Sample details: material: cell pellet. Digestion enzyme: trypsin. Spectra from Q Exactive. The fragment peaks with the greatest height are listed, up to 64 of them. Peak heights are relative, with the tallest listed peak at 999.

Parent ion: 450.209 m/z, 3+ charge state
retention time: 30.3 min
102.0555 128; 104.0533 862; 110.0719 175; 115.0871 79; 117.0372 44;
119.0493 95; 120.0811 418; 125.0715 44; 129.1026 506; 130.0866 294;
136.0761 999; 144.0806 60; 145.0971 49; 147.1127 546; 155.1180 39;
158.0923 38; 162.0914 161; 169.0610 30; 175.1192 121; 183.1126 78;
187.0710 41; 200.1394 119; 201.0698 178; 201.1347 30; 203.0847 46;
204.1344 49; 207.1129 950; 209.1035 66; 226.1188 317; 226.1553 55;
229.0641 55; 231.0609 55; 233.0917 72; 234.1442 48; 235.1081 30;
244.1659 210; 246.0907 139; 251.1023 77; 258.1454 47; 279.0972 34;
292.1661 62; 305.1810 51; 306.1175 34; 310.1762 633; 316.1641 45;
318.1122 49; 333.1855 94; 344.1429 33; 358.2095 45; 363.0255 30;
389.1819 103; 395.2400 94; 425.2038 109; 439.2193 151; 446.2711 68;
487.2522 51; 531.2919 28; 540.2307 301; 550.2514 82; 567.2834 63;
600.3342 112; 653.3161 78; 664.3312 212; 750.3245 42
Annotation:
Imm-E: 102.06
Imm-H: 110.07
Imm-Y: 136.08
y(1)-NH3: 158.09
y(1): 175.12
b(2): 209.10
b(3)-H2O: 306.12
y(3)-NH3: 316.16
y(3): 333.19
y(4): 446.27
Best hit: HADSYAEEISAR
Match confidence: probable
Molecular formula: C56H85N17O22
Calculated mass: 1347.6055 Da
Protein match: Uncharacterized protein (FUT82_15435, A0A0B7GUU1)
Residues whose order the peaks leave open: H1-A2, D3-E8, S10-A11